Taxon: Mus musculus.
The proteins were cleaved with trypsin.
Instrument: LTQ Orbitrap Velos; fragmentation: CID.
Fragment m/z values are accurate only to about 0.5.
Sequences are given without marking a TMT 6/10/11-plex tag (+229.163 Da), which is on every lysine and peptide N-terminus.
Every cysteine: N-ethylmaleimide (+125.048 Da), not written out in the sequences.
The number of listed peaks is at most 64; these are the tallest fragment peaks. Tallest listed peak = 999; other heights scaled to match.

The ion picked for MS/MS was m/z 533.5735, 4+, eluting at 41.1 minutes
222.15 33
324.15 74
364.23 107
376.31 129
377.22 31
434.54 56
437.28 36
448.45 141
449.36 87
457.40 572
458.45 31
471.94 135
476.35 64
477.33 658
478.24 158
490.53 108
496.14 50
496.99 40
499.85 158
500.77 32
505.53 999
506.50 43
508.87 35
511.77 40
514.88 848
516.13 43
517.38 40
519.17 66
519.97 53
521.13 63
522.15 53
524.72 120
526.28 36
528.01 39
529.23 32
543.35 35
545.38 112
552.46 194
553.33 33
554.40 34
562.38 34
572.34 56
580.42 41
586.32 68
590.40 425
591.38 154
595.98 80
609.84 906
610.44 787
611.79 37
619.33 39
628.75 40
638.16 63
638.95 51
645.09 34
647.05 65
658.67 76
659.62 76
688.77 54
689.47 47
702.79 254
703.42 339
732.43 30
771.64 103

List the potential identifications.
#1 KANAVFEWHITK - firm

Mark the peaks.
364.23  y4^2+
376.31  y1
377.22  y1 13C
457.40  y5^2+
471.94  b5^2+
477.33  y2
478.24  y2 13C
514.88  b9^3+
545.38  b6^2+
552.46  b10^3+
590.40  y3
591.38  y3 13C
609.84  b7^2+
702.79  b8^2+
771.64  b9^2+

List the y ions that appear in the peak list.
y1, y2, y3, y4 and y5.

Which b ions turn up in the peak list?
b5, b6, b7, b8, b9 and b10.